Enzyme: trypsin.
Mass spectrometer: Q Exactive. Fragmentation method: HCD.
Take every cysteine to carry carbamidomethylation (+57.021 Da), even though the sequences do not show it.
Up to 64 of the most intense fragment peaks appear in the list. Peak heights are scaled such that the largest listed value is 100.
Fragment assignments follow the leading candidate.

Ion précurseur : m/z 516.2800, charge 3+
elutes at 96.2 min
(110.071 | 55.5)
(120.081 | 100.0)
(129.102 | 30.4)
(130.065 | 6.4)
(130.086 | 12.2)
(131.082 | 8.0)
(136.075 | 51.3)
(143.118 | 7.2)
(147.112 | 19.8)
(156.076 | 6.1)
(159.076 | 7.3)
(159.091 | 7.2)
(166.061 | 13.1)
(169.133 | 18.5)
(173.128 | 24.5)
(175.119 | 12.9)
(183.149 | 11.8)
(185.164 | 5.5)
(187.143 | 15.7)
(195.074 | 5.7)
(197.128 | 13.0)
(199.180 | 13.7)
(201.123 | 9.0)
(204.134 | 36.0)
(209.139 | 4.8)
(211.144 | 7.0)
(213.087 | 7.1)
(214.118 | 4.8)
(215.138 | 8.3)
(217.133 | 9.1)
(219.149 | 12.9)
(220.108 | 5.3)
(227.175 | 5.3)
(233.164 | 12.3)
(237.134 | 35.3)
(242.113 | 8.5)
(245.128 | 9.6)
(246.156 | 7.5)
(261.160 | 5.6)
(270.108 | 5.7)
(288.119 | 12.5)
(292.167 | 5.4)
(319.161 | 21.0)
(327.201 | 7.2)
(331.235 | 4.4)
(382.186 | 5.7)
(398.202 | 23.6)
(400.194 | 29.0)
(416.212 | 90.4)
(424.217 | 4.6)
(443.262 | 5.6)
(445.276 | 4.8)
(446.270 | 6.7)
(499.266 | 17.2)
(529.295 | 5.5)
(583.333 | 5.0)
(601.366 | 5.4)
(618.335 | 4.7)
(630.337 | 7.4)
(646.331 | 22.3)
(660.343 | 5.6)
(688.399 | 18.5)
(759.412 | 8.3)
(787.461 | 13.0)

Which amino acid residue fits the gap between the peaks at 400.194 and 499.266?
Between the peaks lies a gap of 99.072, matching valine (V), for which the residue mass is 99.068.

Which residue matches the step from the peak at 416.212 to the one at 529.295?
Here the gap is 113.083, a match for leucine or isoleucine (L/I) with its residue mass of 113.084.

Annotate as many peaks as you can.
110.071 = immonium H, 120.081 = immonium F, 129.102 = y1-H2O, 130.086 = y1-NH3, 131.082 = int. SA-CO, 136.075 = immonium Y, 147.112 = y1, 159.076 = int. SA, 173.128 = int. LS-CO, 183.149 = int. IP-CO, 187.143 = int. TI-CO, 197.128 = int. TI-H2O, 201.123 = int. LS, 204.134 = y2, 209.139 = a2, 211.144 = int. IP, 213.087 = int. PN[Deamidated], 215.138 = int. TI, 233.164 = int. FL-CO, 237.134 = b2, 261.160 = int. FL, 270.108 = int. PN[Deamidated]G, 319.161 = y3, 382.186 = b3-H2O, 398.202 = y4-H2O, 400.194 = b3, 416.212 = y4, 499.266 = b4, 529.295 = y5, 618.335 = a5, 630.337 = y6, 646.331 = b5, 759.412 = b6

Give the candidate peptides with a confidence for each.
VHYVFLSATIPN[Deamidated]GK
Estimated confidence: 99%